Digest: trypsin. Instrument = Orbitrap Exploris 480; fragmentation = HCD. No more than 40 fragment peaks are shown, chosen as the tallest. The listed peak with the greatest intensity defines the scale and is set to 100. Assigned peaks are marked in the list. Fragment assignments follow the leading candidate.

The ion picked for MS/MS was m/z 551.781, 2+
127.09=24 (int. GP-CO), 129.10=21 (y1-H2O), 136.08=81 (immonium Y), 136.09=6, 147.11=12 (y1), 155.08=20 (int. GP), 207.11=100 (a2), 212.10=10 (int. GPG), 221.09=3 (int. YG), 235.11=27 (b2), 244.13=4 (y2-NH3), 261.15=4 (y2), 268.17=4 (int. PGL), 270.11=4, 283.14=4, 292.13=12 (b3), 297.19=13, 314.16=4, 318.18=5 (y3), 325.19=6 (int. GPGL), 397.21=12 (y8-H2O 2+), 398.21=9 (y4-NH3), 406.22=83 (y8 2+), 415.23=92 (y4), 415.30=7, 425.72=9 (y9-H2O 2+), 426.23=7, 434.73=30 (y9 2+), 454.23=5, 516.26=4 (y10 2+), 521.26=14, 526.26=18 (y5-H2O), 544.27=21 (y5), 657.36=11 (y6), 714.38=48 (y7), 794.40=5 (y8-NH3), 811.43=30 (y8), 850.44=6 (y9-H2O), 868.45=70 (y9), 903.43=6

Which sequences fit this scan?
AYGPGLEPGNK
Estimated probability: 99%

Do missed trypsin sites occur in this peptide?
There are none.

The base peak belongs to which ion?
What appears at m/z 207.11 is a2, namely the first 2 residues (AY), charge 1+, minus CO.

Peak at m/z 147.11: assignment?
That peak, m/z 147.11, is y1: the last residue (K), charge 1+.